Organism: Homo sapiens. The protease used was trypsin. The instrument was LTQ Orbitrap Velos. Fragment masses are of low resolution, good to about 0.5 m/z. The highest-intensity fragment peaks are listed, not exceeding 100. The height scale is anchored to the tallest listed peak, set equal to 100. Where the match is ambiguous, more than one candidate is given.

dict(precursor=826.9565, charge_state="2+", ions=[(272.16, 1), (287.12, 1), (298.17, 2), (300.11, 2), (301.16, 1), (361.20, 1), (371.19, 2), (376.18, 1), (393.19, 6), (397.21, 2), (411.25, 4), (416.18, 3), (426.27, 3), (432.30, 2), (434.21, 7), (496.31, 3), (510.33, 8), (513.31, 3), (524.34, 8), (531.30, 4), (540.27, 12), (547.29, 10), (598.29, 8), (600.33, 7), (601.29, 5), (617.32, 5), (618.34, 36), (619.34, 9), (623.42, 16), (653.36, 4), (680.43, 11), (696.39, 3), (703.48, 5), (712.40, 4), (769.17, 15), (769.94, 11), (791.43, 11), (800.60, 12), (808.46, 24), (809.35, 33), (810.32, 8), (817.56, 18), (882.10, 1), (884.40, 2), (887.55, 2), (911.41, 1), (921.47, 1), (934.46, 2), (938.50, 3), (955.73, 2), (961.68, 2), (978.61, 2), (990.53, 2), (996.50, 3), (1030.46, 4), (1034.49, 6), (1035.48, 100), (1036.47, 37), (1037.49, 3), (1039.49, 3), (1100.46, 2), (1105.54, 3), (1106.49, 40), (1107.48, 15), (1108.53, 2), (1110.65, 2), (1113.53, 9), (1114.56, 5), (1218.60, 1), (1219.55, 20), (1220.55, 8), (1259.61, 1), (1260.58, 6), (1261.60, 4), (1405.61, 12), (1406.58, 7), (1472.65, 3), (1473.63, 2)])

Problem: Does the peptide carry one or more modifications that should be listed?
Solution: Yes. To report: a SILAC label on K2 and a heavy SILAC label on R14.

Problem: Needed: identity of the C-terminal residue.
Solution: Arginine, R.

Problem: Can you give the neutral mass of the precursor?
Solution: 1651.898 Da, where the mass equals 2 times (m/z − 1.00728).

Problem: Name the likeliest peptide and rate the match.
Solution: DK(+4)WLAPDGLIFPDR(+6)
Estimated probability: 0.99

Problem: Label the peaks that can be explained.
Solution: y3 at 393.19, y4 at 540.27, y5 at 653.36, y8 at 938.50, y9 at 1035.48, y10 at 1106.49, y11 at 1219.55, y12 at 1405.61, y12++ at 703.48, y13++ at 769.17, b3 at 434.21, b4 at 547.29, b5 at 618.34, b10 at 1113.53, b11 at 1260.58, b13 at 1472.65, b3-H2O at 416.18, b5-H2O at 600.33, b5 13C at 619.34, y9 13C at 1036.47, y10 13C at 1107.48, b10 13C at 1114.56, y11 13C at 1220.55, b11 13C at 1261.60, y12 13C at 1406.58, b13 13C at 1473.63

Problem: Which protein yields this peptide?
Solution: Protein arginine N-methyltransferase 1 (PRMT1, Q99873), residues 182 to 195.

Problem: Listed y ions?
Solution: y3, y4, y5, y8, y9, y10, y11, y12 and y13.